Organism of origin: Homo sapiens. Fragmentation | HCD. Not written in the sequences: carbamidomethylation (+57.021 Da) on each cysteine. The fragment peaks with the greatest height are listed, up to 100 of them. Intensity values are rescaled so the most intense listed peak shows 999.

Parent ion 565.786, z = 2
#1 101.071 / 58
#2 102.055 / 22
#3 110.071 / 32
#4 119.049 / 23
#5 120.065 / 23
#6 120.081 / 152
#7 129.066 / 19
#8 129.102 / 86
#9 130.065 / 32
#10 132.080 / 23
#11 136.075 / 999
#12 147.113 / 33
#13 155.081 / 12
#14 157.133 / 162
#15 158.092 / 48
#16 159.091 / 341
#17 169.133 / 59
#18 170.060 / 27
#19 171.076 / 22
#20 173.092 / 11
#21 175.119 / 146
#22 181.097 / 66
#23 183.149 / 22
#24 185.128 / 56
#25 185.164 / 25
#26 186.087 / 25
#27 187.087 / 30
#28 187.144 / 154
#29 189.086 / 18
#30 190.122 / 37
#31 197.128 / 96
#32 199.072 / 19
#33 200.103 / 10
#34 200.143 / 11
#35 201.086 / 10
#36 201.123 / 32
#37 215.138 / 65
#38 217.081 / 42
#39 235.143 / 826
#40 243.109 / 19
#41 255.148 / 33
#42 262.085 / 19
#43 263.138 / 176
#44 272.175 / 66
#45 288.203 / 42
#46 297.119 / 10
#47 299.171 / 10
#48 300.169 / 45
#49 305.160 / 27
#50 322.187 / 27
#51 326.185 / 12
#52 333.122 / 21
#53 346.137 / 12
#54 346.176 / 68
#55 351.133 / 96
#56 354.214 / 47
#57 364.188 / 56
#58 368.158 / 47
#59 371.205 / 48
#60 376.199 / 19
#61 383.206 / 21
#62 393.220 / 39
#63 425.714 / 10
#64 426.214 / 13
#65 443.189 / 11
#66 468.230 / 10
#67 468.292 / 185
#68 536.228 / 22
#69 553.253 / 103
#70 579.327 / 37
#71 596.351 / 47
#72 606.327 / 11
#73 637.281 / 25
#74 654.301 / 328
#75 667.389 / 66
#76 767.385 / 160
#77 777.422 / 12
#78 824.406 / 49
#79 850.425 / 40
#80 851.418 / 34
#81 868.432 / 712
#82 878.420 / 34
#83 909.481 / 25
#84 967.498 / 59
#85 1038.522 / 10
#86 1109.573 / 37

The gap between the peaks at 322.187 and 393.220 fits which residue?
Peak-to-peak difference 71.033; matches alanine (A), residue mass 71.037.

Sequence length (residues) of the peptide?
The peptide is 9 residues long.

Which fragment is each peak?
{"175.119": "y1+ +R", "322.187": "y2+ +F", "393.220": "y3+ +A", "553.253": "y4+ +C", "654.301": "y5+ +T", "767.385": "y6+ +L", "868.432": "y7+ +T", "967.498": "y8+ +V", "263.138": "b2+ +YV", "364.188": "b3+ +T", "158.092": "y1-NH3+", "305.160": "y2-NH3+", "376.199": "y3-NH3+", "536.228": "y4-NH3+", "637.281": "y5-NH3+", "850.425": "y7-H2O+", "425.714": "y7-H2O++", "346.176": "b3-H2O+", "235.143": "a2+", "187.144": "internal-TL-CO", "197.128": "internal-TL-H2O", "201.123": "internal-VT", "215.138": "internal-TL", "262.085": "internal-TC", "333.122": "internal-TCA", "120.081": "imm(F)", "136.075": "imm(Y)"}

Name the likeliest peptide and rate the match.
{"YVTLTCAFR": 0.99}